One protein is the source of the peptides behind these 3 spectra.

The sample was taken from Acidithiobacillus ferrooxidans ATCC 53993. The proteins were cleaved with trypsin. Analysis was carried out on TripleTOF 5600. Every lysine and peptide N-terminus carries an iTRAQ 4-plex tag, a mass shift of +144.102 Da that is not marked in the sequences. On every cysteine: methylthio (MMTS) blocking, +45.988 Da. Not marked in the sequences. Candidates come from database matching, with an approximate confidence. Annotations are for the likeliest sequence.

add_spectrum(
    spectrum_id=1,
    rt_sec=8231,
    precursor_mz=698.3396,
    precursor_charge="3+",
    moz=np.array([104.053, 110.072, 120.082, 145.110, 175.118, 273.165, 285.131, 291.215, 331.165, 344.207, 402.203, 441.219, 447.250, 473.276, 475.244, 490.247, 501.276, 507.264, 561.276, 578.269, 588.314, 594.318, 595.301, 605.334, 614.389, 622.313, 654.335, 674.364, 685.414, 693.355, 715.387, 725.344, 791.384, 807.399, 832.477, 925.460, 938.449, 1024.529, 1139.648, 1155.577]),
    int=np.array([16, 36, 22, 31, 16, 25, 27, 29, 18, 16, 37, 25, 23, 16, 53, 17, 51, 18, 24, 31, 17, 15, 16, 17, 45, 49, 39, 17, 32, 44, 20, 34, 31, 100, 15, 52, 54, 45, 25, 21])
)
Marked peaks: 104.053 (immonium M); 110.072 (immonium H); 120.082 (immonium F); 145.110 (intact tag); 175.118 (y1); 273.165 (b1); 344.207 (b2); 441.219 (y3); 447.250 (a3); 475.244 (b3); 578.269 (y4); 594.318 (a4); 622.313 (b4); 693.355 (b5); 725.344 (y5); 807.399 (b6); 925.460 (y7); 938.449 (b7); 1024.529 (y8); 1155.577 (y9)
Candidates, best first:
1) QAMFANMMVSLFHHER (very high)

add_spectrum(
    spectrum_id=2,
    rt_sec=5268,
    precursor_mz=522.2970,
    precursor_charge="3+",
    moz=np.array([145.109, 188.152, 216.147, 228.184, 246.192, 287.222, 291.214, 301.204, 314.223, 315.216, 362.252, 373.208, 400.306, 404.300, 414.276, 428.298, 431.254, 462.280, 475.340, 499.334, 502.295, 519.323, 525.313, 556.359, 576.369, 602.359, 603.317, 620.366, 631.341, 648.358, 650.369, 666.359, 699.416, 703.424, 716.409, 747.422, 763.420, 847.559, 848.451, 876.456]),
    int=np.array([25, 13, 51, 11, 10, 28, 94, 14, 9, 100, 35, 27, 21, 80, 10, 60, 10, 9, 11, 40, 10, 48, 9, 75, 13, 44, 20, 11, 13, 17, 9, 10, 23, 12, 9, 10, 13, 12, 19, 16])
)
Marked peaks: 145.109 (intact tag); 291.214 (y1); 362.252 (y2); 373.208 (b5^2); 431.254 (b2-NH3); 475.340 (y3); 502.295 (b3-NH3); 519.323 (b3); 620.366 (a4); 631.341 (b4-NH3); 648.358 (b4); 848.451 (a6); 876.456 (b6)
Candidates, best first:
1) RFAEPMITLAK (high)
Probable second peptide in the scan: AVIAGMNPM(ox)DLK [z=3] - 315.216 (b2); 404.300 (y2); 428.298 (b3); 499.334 (b4); 556.359 (b5); 666.359 (y4)

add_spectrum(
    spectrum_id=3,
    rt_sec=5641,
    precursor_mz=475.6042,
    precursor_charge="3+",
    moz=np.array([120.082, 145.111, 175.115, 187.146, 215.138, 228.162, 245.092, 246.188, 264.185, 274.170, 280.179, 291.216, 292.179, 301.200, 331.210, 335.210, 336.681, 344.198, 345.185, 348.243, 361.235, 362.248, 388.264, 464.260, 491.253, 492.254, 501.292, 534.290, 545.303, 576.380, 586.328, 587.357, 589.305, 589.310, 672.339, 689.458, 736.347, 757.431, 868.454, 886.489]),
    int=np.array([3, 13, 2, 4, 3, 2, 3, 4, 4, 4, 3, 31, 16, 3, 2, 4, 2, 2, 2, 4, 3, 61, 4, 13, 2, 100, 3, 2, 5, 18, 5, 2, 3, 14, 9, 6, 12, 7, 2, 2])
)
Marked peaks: 120.082 (immonium F); 145.111 (intact tag); 215.138 (int IT); 245.092 (int PM(ox)); 264.185 (a1); 280.179 (y4-NH3^2); 291.216 (y1); 292.179 (b1); 362.248 (y2); 464.260 (a3); 492.254 (b3); 576.380 (y4); 589.310 (b4); 689.458 (y5); 736.347 (b5)
Candidates, best first:
1) FAEPM(ox)ITLAK (very high)

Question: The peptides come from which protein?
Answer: Large ribosomal subunit protein bL17 (rplQ, B5EMA0).

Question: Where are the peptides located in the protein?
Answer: QAMFANMMVSLFHHER (18-33), RFAEPMITLAK (46-56), FAEPMITLAK (47-56).

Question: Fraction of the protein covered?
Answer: 27/124 residues (22%).